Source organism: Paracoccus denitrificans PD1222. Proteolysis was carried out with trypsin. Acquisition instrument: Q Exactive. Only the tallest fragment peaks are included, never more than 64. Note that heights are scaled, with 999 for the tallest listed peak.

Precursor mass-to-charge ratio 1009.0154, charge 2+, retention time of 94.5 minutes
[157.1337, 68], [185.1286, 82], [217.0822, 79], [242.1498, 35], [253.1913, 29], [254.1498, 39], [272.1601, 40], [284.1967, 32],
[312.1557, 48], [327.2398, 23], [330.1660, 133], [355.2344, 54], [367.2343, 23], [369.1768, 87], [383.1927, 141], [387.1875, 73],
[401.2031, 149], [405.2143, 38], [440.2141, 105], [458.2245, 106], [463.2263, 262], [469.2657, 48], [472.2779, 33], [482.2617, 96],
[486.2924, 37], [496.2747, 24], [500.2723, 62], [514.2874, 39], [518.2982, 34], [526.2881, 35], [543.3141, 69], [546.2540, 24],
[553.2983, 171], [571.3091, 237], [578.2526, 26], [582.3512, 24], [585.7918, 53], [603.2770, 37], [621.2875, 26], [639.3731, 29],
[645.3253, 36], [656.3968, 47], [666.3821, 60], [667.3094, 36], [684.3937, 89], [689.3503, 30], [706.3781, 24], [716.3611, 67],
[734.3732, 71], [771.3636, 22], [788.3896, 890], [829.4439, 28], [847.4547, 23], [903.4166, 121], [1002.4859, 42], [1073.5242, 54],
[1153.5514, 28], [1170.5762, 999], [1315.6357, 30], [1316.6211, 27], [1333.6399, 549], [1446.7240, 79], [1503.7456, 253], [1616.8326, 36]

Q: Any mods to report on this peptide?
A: Modifications to report: none.

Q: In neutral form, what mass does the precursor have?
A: 2016.016 Da. Working: subtract the proton mass 1.00728 from the m/z, then multiply by 2.

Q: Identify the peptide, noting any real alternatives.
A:
1. AISELGIYPAVDPLDSNSR (0.99)

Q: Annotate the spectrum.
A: a2+ = 157.1337; b2+ = 185.1286; internal SE = 217.0822; b3-H2O+ = 254.1498; b3+ = 272.1601; internal LGI = 284.1967; internal VDP = 312.1557; internal ISE = 330.1660; b4-H2O+ = 383.1927; internal SELG = 387.1875; b4+ = 401.2031; y4+ = 463.2263; a5+ = 486.2924; b5-H2O+ = 496.2747; b5+ = 514.2874; a6+ = 543.3141; b6-H2O+ = 553.2983; b6+ = 571.3091; y5+ = 578.2526; y11++ = 585.7918; a7+ = 656.3968; b7-H2O+ = 666.3821; b7+ = 684.3937; y7-NH3+ = 771.3636; y7+ = 788.3896; b8-H2O+ = 829.4439; b8+ = 847.4547; y8+ = 903.4166; y9+ = 1002.4859; y10+ = 1073.5242; y11-NH3+ = 1153.5514; y11+ = 1170.5762; y12-H2O+ = 1315.6357; y12-NH3+ = 1316.6211; y12+ = 1333.6399; y13+ = 1446.7240; y14+ = 1503.7456; y15+ = 1616.8326

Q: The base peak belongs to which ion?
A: Ion y11+ is the peak at m/z 1170.5762: the last 11 residues (PAVDPLDSNSR), charge 1+.

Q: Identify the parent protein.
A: ATP synthase subunit beta (atpD, A1B8P0), residues 334 to 352.

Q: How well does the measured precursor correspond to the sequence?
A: Theory gives m/z 1009.0155; the error is then -0.1 ppm.